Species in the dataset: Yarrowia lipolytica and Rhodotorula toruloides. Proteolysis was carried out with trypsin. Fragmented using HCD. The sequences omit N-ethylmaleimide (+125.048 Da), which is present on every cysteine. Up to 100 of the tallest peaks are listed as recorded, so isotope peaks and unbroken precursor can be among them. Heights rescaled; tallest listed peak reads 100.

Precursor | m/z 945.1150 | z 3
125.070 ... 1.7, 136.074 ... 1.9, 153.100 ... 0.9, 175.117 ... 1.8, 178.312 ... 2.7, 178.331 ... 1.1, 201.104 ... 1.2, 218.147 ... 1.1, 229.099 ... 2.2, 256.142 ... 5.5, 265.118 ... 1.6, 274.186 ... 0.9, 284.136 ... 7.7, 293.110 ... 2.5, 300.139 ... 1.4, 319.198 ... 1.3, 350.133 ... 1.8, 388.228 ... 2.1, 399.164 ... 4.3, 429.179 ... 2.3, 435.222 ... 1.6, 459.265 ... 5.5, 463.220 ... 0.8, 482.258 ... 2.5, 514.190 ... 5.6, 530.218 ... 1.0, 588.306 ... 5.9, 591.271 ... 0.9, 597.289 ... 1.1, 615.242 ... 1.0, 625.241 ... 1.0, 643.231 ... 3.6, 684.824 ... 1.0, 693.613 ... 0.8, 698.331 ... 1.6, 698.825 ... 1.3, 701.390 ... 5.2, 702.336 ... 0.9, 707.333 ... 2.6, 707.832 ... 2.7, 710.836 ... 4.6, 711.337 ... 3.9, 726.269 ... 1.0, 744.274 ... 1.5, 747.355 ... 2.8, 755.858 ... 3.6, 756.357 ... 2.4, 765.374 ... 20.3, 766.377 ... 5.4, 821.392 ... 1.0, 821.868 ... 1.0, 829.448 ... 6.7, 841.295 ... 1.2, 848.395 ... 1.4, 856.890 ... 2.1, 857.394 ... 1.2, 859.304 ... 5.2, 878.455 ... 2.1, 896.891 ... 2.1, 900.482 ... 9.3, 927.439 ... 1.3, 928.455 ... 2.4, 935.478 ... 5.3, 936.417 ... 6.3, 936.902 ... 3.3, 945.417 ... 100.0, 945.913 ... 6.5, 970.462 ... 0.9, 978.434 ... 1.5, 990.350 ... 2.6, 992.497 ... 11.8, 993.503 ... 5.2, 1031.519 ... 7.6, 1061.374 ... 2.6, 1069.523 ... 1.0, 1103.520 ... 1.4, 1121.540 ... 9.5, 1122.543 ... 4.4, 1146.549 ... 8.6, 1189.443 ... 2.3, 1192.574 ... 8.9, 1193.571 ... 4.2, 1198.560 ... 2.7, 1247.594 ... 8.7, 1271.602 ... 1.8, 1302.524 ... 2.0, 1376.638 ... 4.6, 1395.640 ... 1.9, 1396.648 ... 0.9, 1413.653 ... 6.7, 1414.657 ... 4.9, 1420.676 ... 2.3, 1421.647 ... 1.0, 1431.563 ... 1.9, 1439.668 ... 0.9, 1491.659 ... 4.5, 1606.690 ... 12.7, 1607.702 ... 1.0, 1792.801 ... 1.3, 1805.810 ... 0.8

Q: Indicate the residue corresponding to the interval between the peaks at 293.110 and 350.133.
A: Between the peaks lies a gap of 57.023, matching glycine (G), for which the residue mass is 57.021.

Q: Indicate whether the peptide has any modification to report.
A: No, none to report.

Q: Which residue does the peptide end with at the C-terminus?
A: K, that is, lysine.

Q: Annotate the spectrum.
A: [(218.147, "y2 +AK"), (319.198, "y3 +T"), (482.258, "y4 +Y"), (597.289, "y5 +D"), (765.374, "y7 +PA"), (878.455, "y8 +L"), (935.478, "y9 +G"), (992.497, "y10 +G"), (1121.540, "y11 +E"), (1192.574, "y12 +A"), (1420.676, "y14 +PM"), (710.836, "y14++"), (293.110, "b2 +YE"), (350.133, "b3 +G"), (463.220, "b4 +I"), (591.271, "b5 +Q"), (970.462, "b8 +LEH"), (1069.523, "b9 +V"), (1198.560, "b10 +E"), (1413.653, "b12 +TN"), (707.333, "b12++"), (755.858, "b13++ +P"), (821.392, "b14++ +M"), (856.890, "b15++ +A"), (978.434, "b18++ +EGG"), (747.355, "y7-H2O"), (1103.520, "y11-H2O"), (702.336, "y14-NH3++"), (1395.640, "b12-H2O"), (698.331, "b12-H2O++"), (848.395, "b15-NH3++"), (265.118, "a2"), (435.222, "a4"), (429.179, "int. PMAE"), (136.074, "immonium Y"), (707.832, "b12++ isotope"), (711.337, "y14++ isotope"), (756.357, "b13++ isotope"), (766.377, "y7 isotope"), (857.394, "b15++ isotope"), (993.503, "y10 isotope"), (1122.543, "y11 isotope"), (1193.571, "y12 isotope"), (1396.648, "b12-H2O isotope"), (1414.657, "b12 isotope")]

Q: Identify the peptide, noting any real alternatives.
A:
#1 YEGIQLEHVETNPMAEGGLPADYTAK [0.99]

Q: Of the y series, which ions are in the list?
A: y2, y3, y4, y5, y7, y8, y9, y10, y11, y12 and y14.